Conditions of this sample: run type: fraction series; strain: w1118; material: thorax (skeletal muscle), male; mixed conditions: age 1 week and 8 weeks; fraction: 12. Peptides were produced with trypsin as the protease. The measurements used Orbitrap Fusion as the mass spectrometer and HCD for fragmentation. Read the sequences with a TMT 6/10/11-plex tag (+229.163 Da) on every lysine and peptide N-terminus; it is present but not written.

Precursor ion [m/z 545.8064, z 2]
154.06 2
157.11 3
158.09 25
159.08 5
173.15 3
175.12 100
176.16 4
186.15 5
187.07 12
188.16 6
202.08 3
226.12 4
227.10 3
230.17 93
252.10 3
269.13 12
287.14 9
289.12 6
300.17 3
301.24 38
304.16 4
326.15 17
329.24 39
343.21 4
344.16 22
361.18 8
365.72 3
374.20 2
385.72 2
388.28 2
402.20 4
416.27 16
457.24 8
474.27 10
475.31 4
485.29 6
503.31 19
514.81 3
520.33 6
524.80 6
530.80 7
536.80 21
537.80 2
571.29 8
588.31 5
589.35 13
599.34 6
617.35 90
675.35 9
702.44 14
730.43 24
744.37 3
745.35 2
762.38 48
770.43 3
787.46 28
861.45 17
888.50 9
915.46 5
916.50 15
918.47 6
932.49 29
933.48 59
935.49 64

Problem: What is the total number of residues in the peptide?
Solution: Its length is 8 residues.

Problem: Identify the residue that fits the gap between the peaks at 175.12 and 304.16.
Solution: Observed difference: 129.04. Matching residue: glutamate (E). Residue mass: 129.04.

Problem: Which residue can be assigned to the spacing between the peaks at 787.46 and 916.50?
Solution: The gap amounts to 129.04; the matching residue is glutamate (E) at residue mass 129.04.

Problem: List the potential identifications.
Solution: VSSNLGER
Certainty: almost certain

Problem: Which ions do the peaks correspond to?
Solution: y1 175.12, intact tag 230.17, b4 617.35, y7 762.38, b1 329.24, a1 301.24, b6 787.46, y1-NH3 158.09, b5 730.43, y3-NH3 344.16, prec-H2O²⁺ 536.80, b3 503.31, b2 416.27, b7 916.50, a5 702.44, a4 589.35, int. GE 187.07, y4 474.27, y6 675.35, a7 888.50, y2-NH3 287.14, y3 361.18, y5-NH3 571.29, y4-NH3 457.24, b4-H2O 599.34, int. SSN 289.12, b3-H2O 485.29, y5 588.31, int. GE-CO 159.08, a3 475.31, int. SSNL 402.20, y2 304.16, b6-NH3 770.43, y1-H2O 157.11, y7-H2O 744.37, int. SN 202.08, y7-NH3 745.35, a2 388.28